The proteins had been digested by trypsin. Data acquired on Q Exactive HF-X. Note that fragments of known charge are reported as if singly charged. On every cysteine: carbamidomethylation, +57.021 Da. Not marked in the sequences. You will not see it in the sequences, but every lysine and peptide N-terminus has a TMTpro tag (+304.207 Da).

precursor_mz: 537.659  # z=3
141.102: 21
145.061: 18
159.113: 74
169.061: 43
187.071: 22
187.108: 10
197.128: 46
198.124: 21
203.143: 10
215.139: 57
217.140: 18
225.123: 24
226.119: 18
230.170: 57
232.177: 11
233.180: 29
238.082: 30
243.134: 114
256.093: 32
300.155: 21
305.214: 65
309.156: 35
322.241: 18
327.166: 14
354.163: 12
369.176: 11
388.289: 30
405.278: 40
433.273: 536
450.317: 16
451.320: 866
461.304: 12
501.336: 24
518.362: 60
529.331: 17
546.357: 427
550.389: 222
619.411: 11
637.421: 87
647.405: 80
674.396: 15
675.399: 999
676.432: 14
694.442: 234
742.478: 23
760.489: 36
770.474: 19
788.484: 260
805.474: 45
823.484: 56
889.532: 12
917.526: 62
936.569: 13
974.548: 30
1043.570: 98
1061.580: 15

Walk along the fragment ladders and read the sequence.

The 3+ precursor ion, m/z 537.659, has neutral mass 1609.955 Da.

The y series is read from the C-terminus and starts from water plus a proton (19.018):
y1 451.320: +432.302 = K(+304.21)
y2 550.389: +99.069 = V
y3 637.421: +87.032 = S
y4 694.442: +57.021 = G
y5 823.484: +129.042 = E
y6 936.569: +113.085 = L/I
What remains between the final y ion and the whole peptide (MH+)? 674.39 = an unassigned stretch

Reading the b ions from the N-terminus, with a proton (1.007) as the start:
b1 433.273: +432.266 = Q with the terminal +304.21
b2 546.357: +113.084 = L/I
b3 675.399: +129.042 = E
b4 788.484: +113.085 = L/I
b5 917.526: +129.042 = E
b6 974.548: +57.022 = G
b7 1061.580: +87.032 = S
The last b ion falls 531.37 short of MH+ minus water, which corresponds to a mass that would fit K(+304.21) + V

The assignment is QIELEGSVK, and calculation gives its mass as 1609.954 Da. Telling L from I takes more than these masses.

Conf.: 0.99
Identified fragments:
451.32	y1+
550.39	y2+
637.42	y3+
694.44	y4+
823.48	y5+
936.57	y6+
433.27	b1+
546.36	b2+
675.40	b3+
788.48	b4+
917.53	b5+
974.55	b6+
1061.58	b7+
619.41	y3-H2O+
676.43	y4-H2O+
805.47	y5-H2O+
529.33	b2-NH3+
770.47	b4-H2O+
1043.57	b7-H2O+
405.28	a1+
518.36	a2+
647.41	a3+
760.49	a4+
889.53	a5+
145.06	int(GS)
159.11	int(SV-CO)
169.06	int(EG-H2O)
187.07	int(EG)
187.11	int(SV)
215.14	int(IE-CO)
225.12	int(IE-H2O)
243.13	int(IE)
300.16	int(LEG)
305.21	whole tag